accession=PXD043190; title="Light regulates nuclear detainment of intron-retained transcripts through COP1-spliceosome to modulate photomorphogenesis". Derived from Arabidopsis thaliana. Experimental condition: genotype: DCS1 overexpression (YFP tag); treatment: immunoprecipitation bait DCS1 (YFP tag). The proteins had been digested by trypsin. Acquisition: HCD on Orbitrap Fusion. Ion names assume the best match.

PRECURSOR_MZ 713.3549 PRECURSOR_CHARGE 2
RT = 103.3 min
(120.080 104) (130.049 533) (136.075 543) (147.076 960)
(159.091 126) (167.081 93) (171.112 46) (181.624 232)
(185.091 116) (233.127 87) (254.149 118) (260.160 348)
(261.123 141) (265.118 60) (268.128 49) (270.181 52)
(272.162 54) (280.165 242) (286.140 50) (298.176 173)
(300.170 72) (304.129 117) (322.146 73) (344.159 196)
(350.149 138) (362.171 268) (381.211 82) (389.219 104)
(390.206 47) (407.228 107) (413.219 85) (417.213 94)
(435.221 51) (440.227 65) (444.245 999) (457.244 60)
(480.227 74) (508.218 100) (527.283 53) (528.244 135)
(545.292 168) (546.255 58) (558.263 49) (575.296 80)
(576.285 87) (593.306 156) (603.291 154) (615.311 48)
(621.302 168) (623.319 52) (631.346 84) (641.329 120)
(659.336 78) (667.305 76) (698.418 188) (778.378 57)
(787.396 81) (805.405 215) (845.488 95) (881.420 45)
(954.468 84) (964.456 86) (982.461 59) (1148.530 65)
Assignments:
- y(1)+ +Q, 147.076
- y(2)+ +I, 260.160
- y(4)+ +PS, 444.245
- y(5)+ +T, 545.292
- y(7)+ +PY, 805.405
- b(2)+ +LG, 171.112
- b(3)+ +T, 272.162
- b(4)+ +Y, 435.221
- b(5)+ +W, 621.302
- b(7)+ +PY, 881.420
- b(8)+ +T, 982.461
- y(1)-NH3+, 130.049
- y(5)-H2O+, 527.283
- y(7)-H2O+, 787.396
- b(3)-H2O+, 254.149
- b(4)-H2O+, 417.213
- b(5)-H2O+, 603.291
- b(8)-H2O+, 964.456
- b(10)-H2O+, 1148.530
- a(4)+, 407.228
- a(5)+, 593.306
- a(8)+, 954.468
- internal PS-H2O, 167.081
- internal PS, 185.091
- internal PY-CO, 233.127
- internal PY, 261.123
- internal TY, 265.118
- internal TPS-H2O, 268.128
- internal PSI-H2O, 280.165
- internal TPS, 286.140
- internal PSI, 298.176
- internal PYT-H2O, 344.159
- internal YW, 350.149
- internal PYT, 362.171
- internal GTYW, 508.218
- internal PYTPS, 546.255
- internal PYTPSI, 659.336
- immonium Y, 136.075
- immonium W, 159.091
Interpretation: LGTYWPYTPSIQ (0.99)
Modified residues: none
Molecular formula: C69H96N14O19
Precursor error: -1.7 ppm
Matched intensity: 76%
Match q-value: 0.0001
Measured neutral mass: 1424.695 Da